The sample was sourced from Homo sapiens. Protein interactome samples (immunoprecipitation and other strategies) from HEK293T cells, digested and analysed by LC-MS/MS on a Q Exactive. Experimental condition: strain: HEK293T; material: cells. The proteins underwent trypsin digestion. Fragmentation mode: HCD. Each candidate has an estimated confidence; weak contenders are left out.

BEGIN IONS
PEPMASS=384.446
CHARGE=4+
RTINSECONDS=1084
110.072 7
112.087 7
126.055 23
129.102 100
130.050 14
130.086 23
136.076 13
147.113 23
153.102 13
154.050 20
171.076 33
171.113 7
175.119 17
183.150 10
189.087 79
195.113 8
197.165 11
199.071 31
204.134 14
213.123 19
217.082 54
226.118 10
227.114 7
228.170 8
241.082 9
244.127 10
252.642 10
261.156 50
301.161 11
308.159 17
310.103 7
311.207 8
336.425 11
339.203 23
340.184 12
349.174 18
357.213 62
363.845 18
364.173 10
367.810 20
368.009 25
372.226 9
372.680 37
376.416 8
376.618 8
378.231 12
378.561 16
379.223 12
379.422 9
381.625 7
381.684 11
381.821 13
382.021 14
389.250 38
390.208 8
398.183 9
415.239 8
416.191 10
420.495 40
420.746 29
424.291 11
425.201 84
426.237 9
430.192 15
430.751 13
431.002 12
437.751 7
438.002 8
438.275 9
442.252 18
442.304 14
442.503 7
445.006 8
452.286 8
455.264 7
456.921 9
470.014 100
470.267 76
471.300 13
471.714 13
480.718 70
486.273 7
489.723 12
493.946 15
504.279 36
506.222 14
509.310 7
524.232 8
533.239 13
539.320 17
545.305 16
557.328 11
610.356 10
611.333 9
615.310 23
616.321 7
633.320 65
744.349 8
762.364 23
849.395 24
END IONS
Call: KVELSESEEDKGGK (confidence 99%)
Modifications: none | Elemental formula: C63H107N17O27 | Bonds covered: 12 of 13 | Species: Homo sapiens | Precursor neutral mass: 1533.755 Da
Explained peaks: 129.102 y1-H2O | 425.201 y8^2 | 480.718 y9-H2O^2 | 633.320 y6 | 357.213 b3 | 261.156 y3 | 389.250 y4 | 372.680 y7-H2O^2 | 504.279 y5 | 849.395 y8 | 762.364 y7 | 130.086 y1-NH3 | 147.113 y1 | 615.310 y6-H2O | 339.203 b3-H2O | 539.320 b5-H2O | 308.159 y6-H2O^2 | 430.192 internal EDKG | 204.134 y2 | 533.239 y10^2 | 489.723 y9^2 | 340.184 b3-NH3 | 381.684 y7^2 | 557.328 b5 | 244.127 y3-NH3 | 252.642 y5^2 | 372.226 y4-NH3 | 524.232 y10-H2O^2 | 744.349 y7-H2O | 452.286 b4-H2O | 228.170 b2